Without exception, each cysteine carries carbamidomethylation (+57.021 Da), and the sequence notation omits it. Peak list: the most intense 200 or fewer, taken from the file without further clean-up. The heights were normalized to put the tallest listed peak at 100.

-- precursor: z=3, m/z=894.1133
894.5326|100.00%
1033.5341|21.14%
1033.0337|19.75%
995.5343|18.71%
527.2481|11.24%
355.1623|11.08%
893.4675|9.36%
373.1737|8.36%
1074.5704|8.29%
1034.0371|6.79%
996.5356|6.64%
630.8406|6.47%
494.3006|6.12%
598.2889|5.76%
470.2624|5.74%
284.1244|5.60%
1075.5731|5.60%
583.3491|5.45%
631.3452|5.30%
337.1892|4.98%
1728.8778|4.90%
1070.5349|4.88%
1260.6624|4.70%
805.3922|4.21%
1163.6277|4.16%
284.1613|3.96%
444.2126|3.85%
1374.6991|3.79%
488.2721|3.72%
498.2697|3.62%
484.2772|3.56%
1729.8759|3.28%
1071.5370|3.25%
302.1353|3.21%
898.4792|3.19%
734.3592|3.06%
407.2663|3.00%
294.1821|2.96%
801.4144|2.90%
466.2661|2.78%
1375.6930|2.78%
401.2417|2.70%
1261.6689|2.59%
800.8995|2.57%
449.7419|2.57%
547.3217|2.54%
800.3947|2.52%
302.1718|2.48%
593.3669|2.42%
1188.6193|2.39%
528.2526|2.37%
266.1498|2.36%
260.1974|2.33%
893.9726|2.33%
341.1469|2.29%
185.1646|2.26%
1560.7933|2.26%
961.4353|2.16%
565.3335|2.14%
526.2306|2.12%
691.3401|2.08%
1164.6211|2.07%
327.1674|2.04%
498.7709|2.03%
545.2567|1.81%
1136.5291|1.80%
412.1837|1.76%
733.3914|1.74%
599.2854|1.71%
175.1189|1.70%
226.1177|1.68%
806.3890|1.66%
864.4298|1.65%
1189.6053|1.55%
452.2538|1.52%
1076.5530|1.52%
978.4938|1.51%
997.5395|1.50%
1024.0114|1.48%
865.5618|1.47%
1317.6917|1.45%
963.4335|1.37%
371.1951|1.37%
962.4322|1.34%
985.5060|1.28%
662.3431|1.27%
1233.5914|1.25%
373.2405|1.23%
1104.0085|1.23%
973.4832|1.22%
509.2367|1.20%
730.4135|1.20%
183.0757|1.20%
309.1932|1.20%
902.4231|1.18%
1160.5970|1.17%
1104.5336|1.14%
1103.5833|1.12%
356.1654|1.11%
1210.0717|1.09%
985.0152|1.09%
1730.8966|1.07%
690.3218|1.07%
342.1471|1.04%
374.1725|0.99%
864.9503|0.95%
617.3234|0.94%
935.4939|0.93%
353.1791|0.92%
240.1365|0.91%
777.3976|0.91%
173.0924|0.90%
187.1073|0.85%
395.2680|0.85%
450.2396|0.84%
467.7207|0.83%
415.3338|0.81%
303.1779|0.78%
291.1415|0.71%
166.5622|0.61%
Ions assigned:
* 175.1189 = y1
* 801.4144 = y7
* 898.4792 = y8
* 449.7419 = y8++
* 995.5343 = y9
* 498.2697 = y9++
* 1163.6277 = y11
* 1260.6624 = y12
* 630.8406 = y12++
* 1317.6917 = y13
* 1374.6991 = y14
* 1560.7933 = y16
* 1728.8778 = y18
* 864.9503 = y18++
* 1033.0337 = y22++
* 302.1353 = b3
* 373.1737 = b4
* 444.2126 = b5
* 545.2567 = b6
* 978.4938 = y9-NH3
* 1024.0114 = y22-H2O++
* 183.0757 = b2-H2O
* 284.1244 = b3-H2O
* 355.1623 = b4-H2O
* 527.2481 = b6-H2O
* 598.2889 = b7-H2O
* 173.0924 = a2
* 226.1177 = internal PAG
* 240.1365 = internal PAA
* 266.1498 = internal APP
* 284.1613 = internal LTS-H2O
* 302.1718 = internal LTS
* 337.1892 = internal APPA
* 341.1469 = internal EGGP
* 412.1837 = internal PAGEG
* 303.1779 = internal LTS M+1
* 342.1471 = internal EGGP M+1
* 356.1654 = b4-H2O M+1
* 450.2396 = y8++ M+1
* 498.7709 = y9++ M+1
* 528.2526 = b6-H2O M+1
* 631.3452 = y12++ M+1
* 996.5356 = y9 M+1
* 997.5395 = y9 M+2
* 1033.5341 = y22++ M+1
* 1034.0371 = y22++ M+2
* 1164.6211 = y11 M+1
* 1261.6689 = y12 M+1
* 1375.6930 = y14 M+1
* 1729.8759 = y18 M+1
First choice: [Acetyl]-SATAATAPPAAPAGEGGPPAPPPNLTSNR, probability 0.99
Modifications: acetylation on the N-terminus | Molecular formula: C115H182N34O40 | Precursor error: -2.7 ppm | Intensity explained: 46% | Bonds covered: 15 of 28 | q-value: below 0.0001 | Protein's organism: Homo sapiens | Measured neutral mass: 2679.318 Da | Residues the ladder does not order: S1-T3, P8-A11, P12-A13, G14-E15, P19-A20, P23-N28

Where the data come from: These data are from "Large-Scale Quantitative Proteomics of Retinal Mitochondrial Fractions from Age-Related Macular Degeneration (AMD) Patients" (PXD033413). Taxon: Homo sapiens. Sample conditions: material: retinal pigment epithelium, organelle-enriched fraction; clinical group: no AMD (Minnesota Grading System stage 1). Digestion: trypsin. Run on Orbitrap Fusion Lumos.